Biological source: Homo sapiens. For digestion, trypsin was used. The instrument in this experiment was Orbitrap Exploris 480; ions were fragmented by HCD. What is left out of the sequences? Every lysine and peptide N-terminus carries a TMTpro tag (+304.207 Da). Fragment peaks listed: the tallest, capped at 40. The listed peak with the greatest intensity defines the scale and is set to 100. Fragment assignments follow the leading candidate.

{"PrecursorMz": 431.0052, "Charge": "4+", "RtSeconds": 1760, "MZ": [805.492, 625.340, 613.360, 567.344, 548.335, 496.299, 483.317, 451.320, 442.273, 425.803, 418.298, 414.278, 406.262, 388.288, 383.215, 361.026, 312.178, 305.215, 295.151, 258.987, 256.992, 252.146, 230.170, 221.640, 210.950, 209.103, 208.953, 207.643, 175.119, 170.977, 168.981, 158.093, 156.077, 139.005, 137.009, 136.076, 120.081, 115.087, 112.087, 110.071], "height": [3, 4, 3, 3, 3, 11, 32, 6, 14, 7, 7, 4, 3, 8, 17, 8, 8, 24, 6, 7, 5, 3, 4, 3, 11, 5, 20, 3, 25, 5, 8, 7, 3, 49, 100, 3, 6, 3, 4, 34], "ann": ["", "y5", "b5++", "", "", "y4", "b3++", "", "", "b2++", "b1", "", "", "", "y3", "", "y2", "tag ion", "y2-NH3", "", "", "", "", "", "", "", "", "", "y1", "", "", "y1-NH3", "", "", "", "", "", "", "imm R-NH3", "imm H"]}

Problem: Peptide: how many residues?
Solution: Residues: 9.

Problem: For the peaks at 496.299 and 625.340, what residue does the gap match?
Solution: The separation is 129.041, consistent with glutamate (E) at residue mass 129.043.

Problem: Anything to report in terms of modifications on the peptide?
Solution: Modifications to report: none.

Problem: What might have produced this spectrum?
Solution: LKDMELAHR
Confidence: high

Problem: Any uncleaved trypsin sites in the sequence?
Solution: missed=1; after K2.

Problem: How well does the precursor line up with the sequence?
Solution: m/z calculated: 431.0061. Resulting error: -2.0 ppm.